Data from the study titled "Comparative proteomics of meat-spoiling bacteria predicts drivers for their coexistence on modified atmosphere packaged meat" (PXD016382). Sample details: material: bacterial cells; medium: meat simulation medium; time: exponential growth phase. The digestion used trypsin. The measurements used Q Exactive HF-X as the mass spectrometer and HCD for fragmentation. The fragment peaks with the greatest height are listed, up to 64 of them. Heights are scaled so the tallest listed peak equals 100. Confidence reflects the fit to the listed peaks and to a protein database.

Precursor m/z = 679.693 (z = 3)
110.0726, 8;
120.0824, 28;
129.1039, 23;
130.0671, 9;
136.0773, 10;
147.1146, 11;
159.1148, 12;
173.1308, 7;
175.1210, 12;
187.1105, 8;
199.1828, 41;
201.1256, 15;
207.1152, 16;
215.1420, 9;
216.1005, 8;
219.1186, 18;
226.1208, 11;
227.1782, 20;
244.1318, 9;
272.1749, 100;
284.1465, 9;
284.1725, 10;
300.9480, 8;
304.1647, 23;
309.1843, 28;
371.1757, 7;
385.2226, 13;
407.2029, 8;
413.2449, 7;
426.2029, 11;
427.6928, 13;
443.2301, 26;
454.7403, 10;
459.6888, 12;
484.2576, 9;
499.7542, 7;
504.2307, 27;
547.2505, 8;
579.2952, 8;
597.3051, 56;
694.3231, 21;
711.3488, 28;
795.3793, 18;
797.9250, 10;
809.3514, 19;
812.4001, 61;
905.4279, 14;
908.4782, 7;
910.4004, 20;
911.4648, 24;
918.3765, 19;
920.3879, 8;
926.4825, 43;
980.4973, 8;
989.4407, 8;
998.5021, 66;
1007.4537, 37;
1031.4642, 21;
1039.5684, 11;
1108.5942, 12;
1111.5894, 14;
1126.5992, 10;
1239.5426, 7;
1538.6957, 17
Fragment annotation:
147.1146,y1 +K
284.1725,y2 +H
385.2226,y3 +T
597.3051,y5 +PD
711.3488,y6 +N
812.4001,y7 +T
911.4648,y8 +V
998.5021,y9 +S
499.7542,y9++
1111.5894,y10 +I
797.9250,y14++
244.1318,b2 +DK
443.2301,b4 +AQ
407.2029,b7++ +PWS
926.4825,b8 +L
1039.5684,b9 +I
1126.5992,b10 +S
129.1039,y1-H2O
579.2952,y5-H2O
694.3231,y6-NH3
980.4973,y9-H2O
226.1208,b2-H2O
426.2029,b4-NH3
795.3793,b7-H2O
908.4782,b8-H2O
454.7403,b8-H2O++
1108.5942,b10-H2O
159.1148,internal-SV-CO
173.1308,internal-SL-CO
187.1105,internal-SV
199.1828,internal-LI-CO
201.1256,internal-SL
216.1005,internal-TN
227.1782,internal-LI
371.1757,internal-PWS
484.2576,internal-PWSL
110.0726,immonium H
Peptide: DKAQPWSLISVTNPDTHK
Chance of being right: 0.99
Modified residues: none
Theoretical neutral mass: 2036.0327 Da
From protein: Cytochrome ubiquinol oxidase subunit I (KII88_06985, A0AB35G0G5)
Residues: 277-294
Species: Leuconostoc gelidum
Neutral mass: 2036.057 Da
Stretches of unproven order: D1-K2, A3-Q4, P5-S7, P14-D15